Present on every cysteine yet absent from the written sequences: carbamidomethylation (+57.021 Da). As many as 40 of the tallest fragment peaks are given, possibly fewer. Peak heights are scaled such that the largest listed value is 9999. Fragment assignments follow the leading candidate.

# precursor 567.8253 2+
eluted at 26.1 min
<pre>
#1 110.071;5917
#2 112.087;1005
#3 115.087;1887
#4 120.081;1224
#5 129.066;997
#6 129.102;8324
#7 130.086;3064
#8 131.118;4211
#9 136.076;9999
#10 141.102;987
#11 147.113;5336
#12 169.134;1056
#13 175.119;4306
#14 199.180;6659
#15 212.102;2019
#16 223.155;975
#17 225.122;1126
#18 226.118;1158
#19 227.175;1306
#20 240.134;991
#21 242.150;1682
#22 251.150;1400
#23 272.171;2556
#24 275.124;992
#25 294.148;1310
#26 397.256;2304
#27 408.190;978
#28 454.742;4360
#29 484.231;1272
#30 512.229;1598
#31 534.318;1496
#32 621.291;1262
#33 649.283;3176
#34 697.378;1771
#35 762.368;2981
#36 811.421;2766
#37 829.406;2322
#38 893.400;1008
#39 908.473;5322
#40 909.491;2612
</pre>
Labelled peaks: 147.113: y1+ +K, 397.256: y3+ +HL, 534.318: y4+ +H, 697.378: y5+ +Y, 811.421: y6+ +N, 908.473: y7+ +P, 454.742: y7++, 227.175: b2+ +IL, 129.102: y1-H2O+, 130.086: y1-NH3+, 199.180: a2+, 212.102: internal PN, 223.155: internal HL-CO, 251.150: internal HL, 275.124: internal HH, 512.229: internal PNYH, 649.283: internal PNYHH, 762.368: internal PNYHHL, 110.071: Imm-H, 136.076: Imm-Y
Leading candidate: ILPNYHHLK (prob. 0.99)
Modifications: none; Molecular formula: C54H83N15O12; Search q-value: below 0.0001; From protein: Dynactin subunit 6 (DCTN6, A0A5F9DIP2); Protein positions: 286-294; Taxon: Oryctolagus cuniculus; Residues the ladder does not order: H7-L8

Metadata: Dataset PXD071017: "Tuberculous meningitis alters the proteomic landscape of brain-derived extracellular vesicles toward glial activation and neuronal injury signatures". This sample is of Oryctolagus cuniculus origin. Recorded for this sample: material: brain-derived extracellular vesicles. Digest: trypsin. Instrument of acquisition: Orbitrap Exploris 240.